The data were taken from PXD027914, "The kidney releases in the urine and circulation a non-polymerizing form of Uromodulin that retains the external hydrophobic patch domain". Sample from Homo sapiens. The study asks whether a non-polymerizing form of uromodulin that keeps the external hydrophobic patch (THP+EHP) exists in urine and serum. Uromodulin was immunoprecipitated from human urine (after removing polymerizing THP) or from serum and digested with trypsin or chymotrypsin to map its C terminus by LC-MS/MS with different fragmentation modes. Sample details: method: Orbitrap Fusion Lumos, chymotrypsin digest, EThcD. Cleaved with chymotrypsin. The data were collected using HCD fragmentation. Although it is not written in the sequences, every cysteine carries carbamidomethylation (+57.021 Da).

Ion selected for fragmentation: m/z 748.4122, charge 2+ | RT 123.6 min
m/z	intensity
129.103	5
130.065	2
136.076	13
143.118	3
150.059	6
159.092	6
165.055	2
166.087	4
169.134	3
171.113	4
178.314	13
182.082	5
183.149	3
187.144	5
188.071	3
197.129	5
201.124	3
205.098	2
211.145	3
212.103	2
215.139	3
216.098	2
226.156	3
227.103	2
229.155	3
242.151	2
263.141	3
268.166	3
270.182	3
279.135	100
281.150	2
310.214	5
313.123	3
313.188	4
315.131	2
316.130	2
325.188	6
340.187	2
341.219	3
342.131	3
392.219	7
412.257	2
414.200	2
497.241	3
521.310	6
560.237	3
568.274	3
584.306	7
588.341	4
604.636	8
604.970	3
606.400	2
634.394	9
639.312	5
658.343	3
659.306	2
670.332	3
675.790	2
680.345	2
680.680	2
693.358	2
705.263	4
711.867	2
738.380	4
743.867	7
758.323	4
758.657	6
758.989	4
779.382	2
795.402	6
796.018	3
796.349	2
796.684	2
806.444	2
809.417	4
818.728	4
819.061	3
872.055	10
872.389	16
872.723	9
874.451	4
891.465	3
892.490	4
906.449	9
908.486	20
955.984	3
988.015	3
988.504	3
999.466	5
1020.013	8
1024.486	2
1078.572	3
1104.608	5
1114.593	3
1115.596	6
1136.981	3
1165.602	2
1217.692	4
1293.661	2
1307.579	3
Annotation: y1 +Y = 182.082; y2 +P = 279.135; y3 +L = 392.219; y5 +PV = 588.341; b2 +VA = 171.113; b3 +V = 270.182; b4 +A = 341.219; b5 +A = 412.257; b7 +GD = 584.306; b9 +PN = 795.402; b10 +L = 908.486; b12 +PV = 1104.608; b13 +L = 1217.692; b10-NH3 = 891.465; b11-NH3 = 988.504; a2 = 143.118; internal AVA = 242.151; internal LPV = 310.214; internal AVAA = 313.188; internal AAGD = 315.131; internal PNL = 325.188; internal PNLPV = 521.310; internal PNLPVL = 634.394; Y immonium = 136.076
Call: VAVAAGDPNLPVLPY (0.99)
Modified residues: none
Molecular formula: C70H110N16O20
Calculated mass: 1494.8082 Da
Share of listed intensity explained: 43%
Cleavages seen: 10 of 14
Protein's organism: Homo sapiens
Observed mass: 1494.810 Da